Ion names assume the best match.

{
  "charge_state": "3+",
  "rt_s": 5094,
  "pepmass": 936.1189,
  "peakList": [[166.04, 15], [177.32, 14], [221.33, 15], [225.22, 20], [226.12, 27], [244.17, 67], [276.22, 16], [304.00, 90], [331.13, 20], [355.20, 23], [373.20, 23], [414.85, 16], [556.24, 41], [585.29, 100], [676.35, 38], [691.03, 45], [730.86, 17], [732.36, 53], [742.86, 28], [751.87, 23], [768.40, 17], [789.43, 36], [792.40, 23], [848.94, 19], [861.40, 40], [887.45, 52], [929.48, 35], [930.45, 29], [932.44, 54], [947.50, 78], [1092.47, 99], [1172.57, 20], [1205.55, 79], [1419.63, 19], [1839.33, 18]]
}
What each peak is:
244.17: y2 +PK
585.29: y5 +PDE
732.36: y6 +F
861.40: y7 +E
932.44: y8 +A
1092.47: y9 +C[Carbamidomethyl]
1205.55: y10 +L
1419.63: y12 +DV
676.35: b5
789.43: b6 +L
947.50: b8 +GT
751.87: b13^2
355.20: y3-H2O
929.48: b8-H2O
742.86: b13-H2O^2
792.40: b14-H2O^2
848.94: b15-H2O^2
930.45: precursor-NH3^3
226.12: int(PQ)
331.13: int(SQD)
556.24: int(PQSQD)
Top hit: LYYHVLGTPQSQDVLC[Carbamidomethyl]AEFPDEPK
Confidence: 99%
Mods: carbamidomethylation on C16
Error: +1.0 ppm
Intensity explained: 71%
Bonds covered: 12 of 23
Stretches of unproven order: L1-V5, G7-T8, P9-Q12, P20-E22, P23-K24

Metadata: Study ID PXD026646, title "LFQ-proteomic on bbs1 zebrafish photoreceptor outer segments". Sample origin: Danio rerio. Experimental condition: material: photoreceptor outer segments (retina); genotype: bbs1 knockout; time: adult, 5 months; extract: sucrose gradient enriched outer segments. Protease used: trypsin. MS2 spectra: HCD, acquired on Q Exactive HF.